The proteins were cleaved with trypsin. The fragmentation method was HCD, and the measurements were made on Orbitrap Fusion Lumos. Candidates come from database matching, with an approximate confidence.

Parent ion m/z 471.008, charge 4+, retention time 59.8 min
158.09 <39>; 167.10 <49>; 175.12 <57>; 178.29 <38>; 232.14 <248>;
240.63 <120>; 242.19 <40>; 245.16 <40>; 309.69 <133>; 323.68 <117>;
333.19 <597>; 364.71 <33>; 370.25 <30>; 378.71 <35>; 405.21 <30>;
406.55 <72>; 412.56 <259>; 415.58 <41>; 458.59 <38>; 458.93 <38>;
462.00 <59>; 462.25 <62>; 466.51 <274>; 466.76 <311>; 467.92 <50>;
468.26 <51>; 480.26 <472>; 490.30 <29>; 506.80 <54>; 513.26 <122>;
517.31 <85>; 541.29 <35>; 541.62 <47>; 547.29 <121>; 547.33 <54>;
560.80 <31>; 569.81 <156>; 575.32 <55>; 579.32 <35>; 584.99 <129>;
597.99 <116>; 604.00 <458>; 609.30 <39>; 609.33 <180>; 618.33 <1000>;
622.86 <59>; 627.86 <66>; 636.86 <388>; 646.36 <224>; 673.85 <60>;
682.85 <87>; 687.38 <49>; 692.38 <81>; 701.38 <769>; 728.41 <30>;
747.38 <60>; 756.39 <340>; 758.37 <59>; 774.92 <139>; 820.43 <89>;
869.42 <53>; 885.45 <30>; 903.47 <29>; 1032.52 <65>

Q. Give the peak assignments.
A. 175.12 y1 +R; 232.14 y2 +G; 333.19 y3 +T; 167.10 y3²⁺; 480.26 y4 +F; 240.63 y4²⁺; 609.30 y5 +E; 869.42 y7 +PY; 513.26 y8²⁺ +R; 569.81 y9²⁺ +I; 618.33 y10²⁺ +P; 412.56 y10³⁺; 682.85 y11²⁺ +E; 756.39 y12²⁺ +F; 820.43 y13²⁺ +K; 547.29 y13³⁺; 584.99 y14³⁺ +I; 604.00 y15³⁺ +G; 370.25 b4; 517.31 b5 +F; 646.36 b6 +E; 323.68 b6²⁺; 506.80 b9²⁺ +PIR; 636.86 b11²⁺ +PY; 701.38 b12²⁺ +E; 467.92 b12³⁺; 774.92 b13²⁺ +F; 158.09 y1-NH3; 462.25 y4-H2O; 560.80 y9-H2O²⁺; 609.33 y10-H2O²⁺; 673.85 y11-H2O²⁺; 747.38 y12-H2O²⁺; 627.86 b11-H2O²⁺; 692.38 b12-H2O²⁺; 466.51 precursor-H2O⁴⁺; 466.76 precursor-NH3⁴⁺; 242.19 int. IK; 405.21 int. KFE; 468.26 b12³⁺+i

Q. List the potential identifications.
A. AGIKFEPIRPYEFTGR (near certain)

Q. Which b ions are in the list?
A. b4, b5, b6, b9, b11, b12 and b13.

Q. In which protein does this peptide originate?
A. Sulfite reductase [NADPH] hemoprotein beta-component (cysI, Q8X7U2), residues 327 to 342.

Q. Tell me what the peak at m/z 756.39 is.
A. That peak, m/z 756.39, is y12²⁺: the last 12 residues (FEPIRPYEFTGR), charge 2+.